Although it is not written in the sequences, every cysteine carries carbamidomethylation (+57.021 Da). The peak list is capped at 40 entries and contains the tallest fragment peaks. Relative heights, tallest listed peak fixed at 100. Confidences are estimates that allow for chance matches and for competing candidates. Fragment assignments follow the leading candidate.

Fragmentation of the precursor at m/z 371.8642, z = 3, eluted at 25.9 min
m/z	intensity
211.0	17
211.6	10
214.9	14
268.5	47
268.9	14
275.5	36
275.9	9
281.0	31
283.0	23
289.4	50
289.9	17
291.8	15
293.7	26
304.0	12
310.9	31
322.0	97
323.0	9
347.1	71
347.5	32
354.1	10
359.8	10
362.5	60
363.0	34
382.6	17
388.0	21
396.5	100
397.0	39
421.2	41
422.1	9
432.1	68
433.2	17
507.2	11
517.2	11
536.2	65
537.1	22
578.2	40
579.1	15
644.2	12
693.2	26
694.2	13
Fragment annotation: 396.5 (b8 2+), 322.0 (y2), 347.1 (b7 2+), 432.1 (y8 2+ or b4-H2O), 536.2 (y4), 289.4 (b6 2+), 268.5 (y4 2+), 421.2 (y3), 578.2 (b6), 693.2 (b7), 537.1 (y4 iso1), 211.0 (y3 2+), 579.1 (b6 iso1), 694.2 (b7 iso1), 304.0 (y5 2+ or y2-H2O), 507.2 (b5), 422.1 (y3 iso1)
Proposed sequence: LHQAGADVFR (very high, 99%)
Mods: none | Molecular formula: C49H76N16O14 | Theoretical neutral mass: 1112.5727 Da | Error: -1.7 ppm | Bond coverage: 4 of 9 | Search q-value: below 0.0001 | Observed mass: 1112.571 Da

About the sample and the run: In terms of species, the sample is from Rhizobium cf. leguminosarum. Sample conditions: material: whole cell lysate; treatment: sulfoquinovose. The proteins underwent trypsin digestion. Precursors were fragmented using CID; instrument: LTQ Orbitrap Elite. The fragment scans are low resolution (about ±0.5 m/z).